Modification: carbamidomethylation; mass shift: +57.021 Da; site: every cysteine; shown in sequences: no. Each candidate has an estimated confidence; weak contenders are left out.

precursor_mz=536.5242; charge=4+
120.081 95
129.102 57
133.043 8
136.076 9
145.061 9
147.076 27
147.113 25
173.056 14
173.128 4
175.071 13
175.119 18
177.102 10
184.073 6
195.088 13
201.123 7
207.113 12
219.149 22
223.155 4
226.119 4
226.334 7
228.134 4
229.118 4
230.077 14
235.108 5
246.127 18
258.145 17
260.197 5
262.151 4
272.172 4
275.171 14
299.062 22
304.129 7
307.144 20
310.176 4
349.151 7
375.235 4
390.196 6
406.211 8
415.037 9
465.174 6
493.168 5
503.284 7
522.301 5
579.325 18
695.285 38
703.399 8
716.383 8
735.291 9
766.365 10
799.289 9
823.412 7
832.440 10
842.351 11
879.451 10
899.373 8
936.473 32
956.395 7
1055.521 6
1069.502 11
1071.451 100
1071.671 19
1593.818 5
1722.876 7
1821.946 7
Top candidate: SSFVEDKTTTSKETVLDQK
Conf.: 99%
Next best: none close
Modifications: none | Theoretical neutral mass: 2142.0692 Da | Explained intensity: 33% | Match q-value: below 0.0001 | Precursor neutral mass: 2142.068 Da | Residues the ladder does not order: E5-K12, T14-V15
Annotation:
ion	m/z
y1	147.113
y2	275.171
y3	390.196
y4	503.284
y6	703.399
y7	832.440
y15	1722.876
y16	1821.946
b2	175.071
y1-H2O	129.102
y2-NH3	258.145
b3-H2O	304.129
a2	147.076
imm F	120.081

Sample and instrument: Material from Rattus norvegicus was analysed. Conditions of this sample: strain: Brown Norway; material: visual cortex; treatment: orchiectomy. The protein sample was treated with trypsin for digestion. Instrument used: Orbitrap Exploris 480.